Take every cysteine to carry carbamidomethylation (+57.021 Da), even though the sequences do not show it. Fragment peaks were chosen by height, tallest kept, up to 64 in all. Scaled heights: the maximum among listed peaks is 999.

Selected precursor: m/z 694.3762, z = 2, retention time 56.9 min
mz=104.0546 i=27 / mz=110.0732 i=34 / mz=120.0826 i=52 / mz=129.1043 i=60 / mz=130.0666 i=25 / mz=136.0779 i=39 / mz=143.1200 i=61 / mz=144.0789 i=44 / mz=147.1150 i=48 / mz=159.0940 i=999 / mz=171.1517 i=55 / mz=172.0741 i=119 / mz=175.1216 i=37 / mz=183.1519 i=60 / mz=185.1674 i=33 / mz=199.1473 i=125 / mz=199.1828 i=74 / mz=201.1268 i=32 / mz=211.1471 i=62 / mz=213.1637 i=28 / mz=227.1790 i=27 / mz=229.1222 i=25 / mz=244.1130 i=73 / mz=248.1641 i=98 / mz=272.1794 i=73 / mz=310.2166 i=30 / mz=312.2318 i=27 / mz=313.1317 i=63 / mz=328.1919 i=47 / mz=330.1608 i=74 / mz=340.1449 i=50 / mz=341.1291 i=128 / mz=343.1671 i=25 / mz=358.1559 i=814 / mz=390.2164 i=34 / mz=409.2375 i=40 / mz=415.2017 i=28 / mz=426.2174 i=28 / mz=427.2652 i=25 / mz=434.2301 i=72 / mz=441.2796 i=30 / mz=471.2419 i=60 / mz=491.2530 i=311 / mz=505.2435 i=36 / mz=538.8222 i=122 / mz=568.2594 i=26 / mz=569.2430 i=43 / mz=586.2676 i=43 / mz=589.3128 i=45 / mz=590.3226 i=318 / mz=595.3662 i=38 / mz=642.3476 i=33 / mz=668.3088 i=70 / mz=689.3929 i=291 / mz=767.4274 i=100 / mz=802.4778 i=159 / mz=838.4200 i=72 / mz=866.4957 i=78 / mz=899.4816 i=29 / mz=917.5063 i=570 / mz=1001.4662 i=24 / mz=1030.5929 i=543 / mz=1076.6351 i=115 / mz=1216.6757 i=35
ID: NGWIDIVVGGETK (prob. 99%)
Mass error: +16.9 ppm
Explained intensity: 78%
Backbone bonds with an ion: 10 of 12
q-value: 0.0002
Protein match: Aspartyl/glutamyl-tRNA(Asn/Gln) amidotransferase subunit B (gatB, A0A1D2LXJ6)
Position in protein: 102-114
Protein's organism: Brochothrix thermosphacta
Observed mass: 1386.738 Da
Order taken from the database: N1-G2, G10-E11
Explained peaks:
159.0940	imm W
358.1559	b3
917.5063	y9
1030.5929	y10
590.3226	y6
491.2530	y5
689.3929	y7
802.4778	y8
341.1291	b3-NH3
199.1473	int(VV)
172.0741	b2
248.1641	y2
330.1608	a3
244.1130	int(GW)
434.2301	y4
471.2419	b4
129.1043	y1-H2O
171.1517	int(VV-CO)
340.1449	b3-H2O
147.1150	y1
328.1919	int(DIV)
144.0789	a2
586.2676	b5
569.2430	b5-NH3
1216.6757	y11
185.1674	int(IV-CO)
201.1268	int(ID-CO)
441.2796	int(IDIV)
415.2017	int(WID)
213.1637	int(IV)
312.2318	int(IVV)
568.2594	b5-H2O
343.1671	int(VGGE)
229.1222	int(ID)

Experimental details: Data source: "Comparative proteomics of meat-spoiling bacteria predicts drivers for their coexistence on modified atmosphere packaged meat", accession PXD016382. Recorded for this sample: material: bacterial cells; medium: meat simulation medium; time: exponential growth phase. Proteins were proteolysed with trypsin. For these measurements the instrument was Q Exactive HF-X and fragmentation was done by HCD.